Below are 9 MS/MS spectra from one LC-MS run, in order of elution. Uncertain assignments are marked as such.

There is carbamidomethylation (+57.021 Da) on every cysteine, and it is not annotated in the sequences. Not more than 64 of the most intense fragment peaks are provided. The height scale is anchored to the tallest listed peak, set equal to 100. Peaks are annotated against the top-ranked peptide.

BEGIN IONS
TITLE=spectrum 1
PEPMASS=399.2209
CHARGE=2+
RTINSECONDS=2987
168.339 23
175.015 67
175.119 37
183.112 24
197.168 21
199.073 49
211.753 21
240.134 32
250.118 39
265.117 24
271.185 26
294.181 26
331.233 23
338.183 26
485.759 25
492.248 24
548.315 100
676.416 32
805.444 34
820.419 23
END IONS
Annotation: nothing assigned
Peptide call: unidentified

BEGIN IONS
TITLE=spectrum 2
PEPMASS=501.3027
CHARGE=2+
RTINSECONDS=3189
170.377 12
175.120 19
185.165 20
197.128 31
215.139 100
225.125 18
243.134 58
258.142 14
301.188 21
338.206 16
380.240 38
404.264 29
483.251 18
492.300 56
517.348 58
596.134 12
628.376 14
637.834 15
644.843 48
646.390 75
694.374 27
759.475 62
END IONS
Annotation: {"y3": 404.264, "y4": 517.348, "y5": 646.390, "y6": 759.475, "y6(2+)": 380.240, "b2": 243.134, "y5-H2O": 628.376, "b2-H2O": 225.125, "b3-H2O": 338.206, "a2": 215.139, "precursor-H2O(2+)": 492.300}
Peptide call: ELLELTRK
Reliability: 90%
Intensity explained: 69%
Order taken from the database: E1-L2, T6-K8

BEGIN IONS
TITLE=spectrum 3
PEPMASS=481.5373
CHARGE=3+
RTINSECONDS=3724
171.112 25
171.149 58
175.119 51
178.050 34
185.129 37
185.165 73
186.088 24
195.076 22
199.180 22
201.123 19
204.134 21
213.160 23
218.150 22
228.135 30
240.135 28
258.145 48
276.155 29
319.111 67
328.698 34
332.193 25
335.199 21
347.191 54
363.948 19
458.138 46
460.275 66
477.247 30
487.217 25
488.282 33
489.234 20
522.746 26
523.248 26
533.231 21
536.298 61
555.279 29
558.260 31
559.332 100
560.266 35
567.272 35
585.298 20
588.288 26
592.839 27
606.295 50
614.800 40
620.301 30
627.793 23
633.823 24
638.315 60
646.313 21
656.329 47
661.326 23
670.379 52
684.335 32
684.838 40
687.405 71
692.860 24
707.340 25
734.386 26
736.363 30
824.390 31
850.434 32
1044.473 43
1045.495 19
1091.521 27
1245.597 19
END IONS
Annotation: nothing assigned
Peptide call: no peptide assigned

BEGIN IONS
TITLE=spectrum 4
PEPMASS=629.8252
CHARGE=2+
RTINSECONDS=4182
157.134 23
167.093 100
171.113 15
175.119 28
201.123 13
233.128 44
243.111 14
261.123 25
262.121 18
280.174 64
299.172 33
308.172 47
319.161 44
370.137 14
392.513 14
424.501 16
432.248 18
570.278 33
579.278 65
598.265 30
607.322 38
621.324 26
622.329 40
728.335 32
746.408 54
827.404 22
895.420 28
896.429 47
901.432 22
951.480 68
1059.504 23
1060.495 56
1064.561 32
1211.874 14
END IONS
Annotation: nothing assigned
Peptide call: not identified

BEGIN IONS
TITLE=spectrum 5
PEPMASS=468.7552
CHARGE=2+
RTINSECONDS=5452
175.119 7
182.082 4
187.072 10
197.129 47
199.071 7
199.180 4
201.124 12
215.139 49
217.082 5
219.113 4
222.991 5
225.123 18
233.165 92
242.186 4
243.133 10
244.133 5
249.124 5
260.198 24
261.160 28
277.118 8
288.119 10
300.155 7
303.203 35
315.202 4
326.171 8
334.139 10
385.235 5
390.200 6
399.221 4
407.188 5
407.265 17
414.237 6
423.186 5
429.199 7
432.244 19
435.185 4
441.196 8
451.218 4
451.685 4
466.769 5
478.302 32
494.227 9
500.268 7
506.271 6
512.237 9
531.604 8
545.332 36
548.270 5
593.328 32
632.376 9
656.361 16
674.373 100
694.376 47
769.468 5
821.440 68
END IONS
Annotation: {"y2": 260.198, "y3": 407.265, "y4": 478.302, "y5": 593.328, "y6": 694.376, "b2": 243.133, "y2-H2O": 242.186, "b2-H2O": 225.123, "b3-H2O": 326.171, "b4-H2O": 441.196, "b5-H2O": 512.237, "a2": 215.139, "int. TDA": 288.119, "int. DAF": 334.139, "int. TDAF": 435.185}
Peptide call: ELTDAFLK
Reliability: 95%
Intensity explained: 31%
Order taken from the database: E1-L2, L7-K8
Likely also present: LFELEGVK (2+, m/z 467.77): b2 261.160, y3 303.203, b3 390.200, y4 432.244, y5 545.332, y6 674.373, y7 821.440

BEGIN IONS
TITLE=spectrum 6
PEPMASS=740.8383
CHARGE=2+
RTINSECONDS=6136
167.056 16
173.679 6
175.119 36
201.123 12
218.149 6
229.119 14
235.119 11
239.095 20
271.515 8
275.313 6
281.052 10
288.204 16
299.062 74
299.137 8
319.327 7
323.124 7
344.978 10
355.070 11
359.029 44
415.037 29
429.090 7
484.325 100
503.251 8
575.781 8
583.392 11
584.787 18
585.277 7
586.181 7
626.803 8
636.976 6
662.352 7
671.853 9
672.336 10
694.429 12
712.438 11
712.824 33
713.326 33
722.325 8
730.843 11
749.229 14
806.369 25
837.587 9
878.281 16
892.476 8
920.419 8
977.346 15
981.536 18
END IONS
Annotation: nothing assigned
Peptide call: unknown

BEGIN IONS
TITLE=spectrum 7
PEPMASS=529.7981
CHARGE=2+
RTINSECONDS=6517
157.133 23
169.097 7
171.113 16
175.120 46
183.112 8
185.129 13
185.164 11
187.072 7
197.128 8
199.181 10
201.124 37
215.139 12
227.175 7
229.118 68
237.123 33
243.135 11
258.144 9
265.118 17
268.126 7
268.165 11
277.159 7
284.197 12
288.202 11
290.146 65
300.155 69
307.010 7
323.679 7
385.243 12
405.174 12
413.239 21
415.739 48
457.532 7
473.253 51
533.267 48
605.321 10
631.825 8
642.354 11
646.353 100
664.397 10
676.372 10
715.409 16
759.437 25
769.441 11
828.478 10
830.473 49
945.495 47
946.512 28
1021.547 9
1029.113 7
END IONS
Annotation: {"y1": 175.120, "y2": 290.146, "y6": 646.353, "y6(2+)": 323.679, "y7": 759.437, "y8": 830.473, "y8(2+)": 415.739, "y9": 945.495, "y9(2+)": 473.253, "b2": 229.118, "b3": 300.155, "b4": 413.239, "b8": 769.441, "b7-H2O": 664.397, "a2": 201.124, "a4": 385.243, "int. AL-CO": 157.133, "int. LG": 171.113, "int. AL": 185.129, "int. DA": 187.072, "int. LGS": 258.144, "int. ALV": 284.197}
Peptide call: IDALVLGSDR
Reliability: 60%

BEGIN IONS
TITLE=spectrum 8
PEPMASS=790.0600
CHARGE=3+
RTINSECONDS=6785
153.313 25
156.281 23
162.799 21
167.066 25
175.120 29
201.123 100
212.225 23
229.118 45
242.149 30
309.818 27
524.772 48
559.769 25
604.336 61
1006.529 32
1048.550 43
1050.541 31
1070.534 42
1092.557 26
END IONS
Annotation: nothing assigned
Peptide call: unassigned

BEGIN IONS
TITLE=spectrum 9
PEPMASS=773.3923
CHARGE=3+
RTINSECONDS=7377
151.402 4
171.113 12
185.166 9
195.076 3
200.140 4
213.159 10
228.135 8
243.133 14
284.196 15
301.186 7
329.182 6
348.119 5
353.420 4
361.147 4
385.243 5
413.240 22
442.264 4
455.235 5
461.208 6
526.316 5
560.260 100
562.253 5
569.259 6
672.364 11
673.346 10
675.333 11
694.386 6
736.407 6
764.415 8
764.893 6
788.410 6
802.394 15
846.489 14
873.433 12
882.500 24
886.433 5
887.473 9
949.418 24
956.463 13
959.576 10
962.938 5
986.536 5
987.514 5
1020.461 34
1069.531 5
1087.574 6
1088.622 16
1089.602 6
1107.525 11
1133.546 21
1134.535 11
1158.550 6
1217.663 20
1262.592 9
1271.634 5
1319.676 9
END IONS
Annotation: nothing assigned
Peptide call: none found

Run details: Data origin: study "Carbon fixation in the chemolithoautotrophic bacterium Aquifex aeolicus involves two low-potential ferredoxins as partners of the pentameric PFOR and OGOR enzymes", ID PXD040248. Sample organism: Aquifex aeolicus. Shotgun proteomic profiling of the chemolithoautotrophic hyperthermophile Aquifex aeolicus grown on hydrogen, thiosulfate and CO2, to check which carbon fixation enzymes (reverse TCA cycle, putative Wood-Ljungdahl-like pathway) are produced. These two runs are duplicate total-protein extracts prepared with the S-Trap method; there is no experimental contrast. Sample details: strain: VF5; material: cells; medium: SME mineral medium with H2/CO2 and thiosulfate; time: late exponential phase; extract: soluble fraction. The proteins underwent trypsin digestion. MS/MS on Q Exactive, fragmentation by HCD.